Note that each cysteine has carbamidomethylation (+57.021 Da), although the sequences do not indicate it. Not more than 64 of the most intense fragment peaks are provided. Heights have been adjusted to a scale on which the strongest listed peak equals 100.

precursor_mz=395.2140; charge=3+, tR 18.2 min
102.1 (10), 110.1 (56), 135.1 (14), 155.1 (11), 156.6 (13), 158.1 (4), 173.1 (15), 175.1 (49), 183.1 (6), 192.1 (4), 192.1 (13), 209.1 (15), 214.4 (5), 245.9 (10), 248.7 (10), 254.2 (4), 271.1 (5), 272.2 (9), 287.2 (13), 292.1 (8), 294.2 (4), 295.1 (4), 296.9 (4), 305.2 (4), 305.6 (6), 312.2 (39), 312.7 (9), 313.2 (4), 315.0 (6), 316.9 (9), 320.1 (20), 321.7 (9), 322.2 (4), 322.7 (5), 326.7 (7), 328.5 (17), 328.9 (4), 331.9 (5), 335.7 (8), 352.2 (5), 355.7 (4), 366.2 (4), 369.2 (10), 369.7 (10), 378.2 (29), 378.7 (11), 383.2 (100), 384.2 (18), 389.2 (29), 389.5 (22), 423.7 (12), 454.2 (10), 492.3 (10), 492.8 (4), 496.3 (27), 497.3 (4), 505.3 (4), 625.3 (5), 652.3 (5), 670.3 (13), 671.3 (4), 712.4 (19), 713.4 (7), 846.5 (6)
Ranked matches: no peptide assigned

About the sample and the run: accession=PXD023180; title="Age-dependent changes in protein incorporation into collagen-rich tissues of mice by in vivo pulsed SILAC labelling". Sample origin: Mus musculus. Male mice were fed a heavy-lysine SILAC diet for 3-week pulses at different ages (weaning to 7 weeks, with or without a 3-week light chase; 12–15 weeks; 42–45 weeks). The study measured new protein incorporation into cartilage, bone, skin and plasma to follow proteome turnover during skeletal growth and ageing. Recorded for this sample: treatment: pulsed SILAC heavy lysine diet. Protease for the digest: trypsin. Precursor fragmentation: HCD. Expect fragment mass errors of up to 0.5 m/z.